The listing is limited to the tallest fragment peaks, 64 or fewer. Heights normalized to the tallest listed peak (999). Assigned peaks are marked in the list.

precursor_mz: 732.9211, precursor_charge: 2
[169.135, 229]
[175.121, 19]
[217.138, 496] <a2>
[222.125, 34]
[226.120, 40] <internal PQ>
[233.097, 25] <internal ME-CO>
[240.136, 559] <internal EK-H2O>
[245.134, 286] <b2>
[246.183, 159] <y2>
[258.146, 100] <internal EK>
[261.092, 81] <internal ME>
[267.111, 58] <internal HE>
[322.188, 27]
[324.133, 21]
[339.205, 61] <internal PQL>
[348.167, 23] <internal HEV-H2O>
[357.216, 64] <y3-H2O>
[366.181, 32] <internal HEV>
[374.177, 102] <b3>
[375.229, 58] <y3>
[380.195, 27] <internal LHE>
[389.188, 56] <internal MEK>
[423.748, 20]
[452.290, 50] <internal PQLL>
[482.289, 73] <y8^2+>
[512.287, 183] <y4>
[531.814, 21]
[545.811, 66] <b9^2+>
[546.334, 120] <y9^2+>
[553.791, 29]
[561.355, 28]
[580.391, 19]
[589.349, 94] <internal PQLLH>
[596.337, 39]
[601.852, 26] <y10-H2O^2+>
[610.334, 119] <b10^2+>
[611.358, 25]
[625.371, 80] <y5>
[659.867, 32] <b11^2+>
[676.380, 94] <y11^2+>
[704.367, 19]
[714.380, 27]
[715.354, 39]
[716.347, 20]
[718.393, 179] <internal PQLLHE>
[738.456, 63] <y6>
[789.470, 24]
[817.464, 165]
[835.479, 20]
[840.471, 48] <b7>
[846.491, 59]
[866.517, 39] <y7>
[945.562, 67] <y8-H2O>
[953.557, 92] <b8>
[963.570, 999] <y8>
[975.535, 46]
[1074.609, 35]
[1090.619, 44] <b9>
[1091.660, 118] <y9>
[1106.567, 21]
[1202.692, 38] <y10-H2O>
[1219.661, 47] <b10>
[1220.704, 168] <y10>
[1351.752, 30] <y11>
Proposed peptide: IMEKPQLLHEVK, probability 0.99
Formula: C66H113N17O18S
Monoisotopic mass: 1463.8170 Da
Error: +7.2 ppm
Explained intensity: 84%
Cleavages seen: 11 of 11
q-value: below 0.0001
Order taken from the database: none

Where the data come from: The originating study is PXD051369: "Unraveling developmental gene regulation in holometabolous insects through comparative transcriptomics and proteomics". Sample species: Bombyx mori. The proteins were cleaved with trypsin. Spectra were acquired by HCD fragmentation; the instrument was Orbitrap Exploris 480.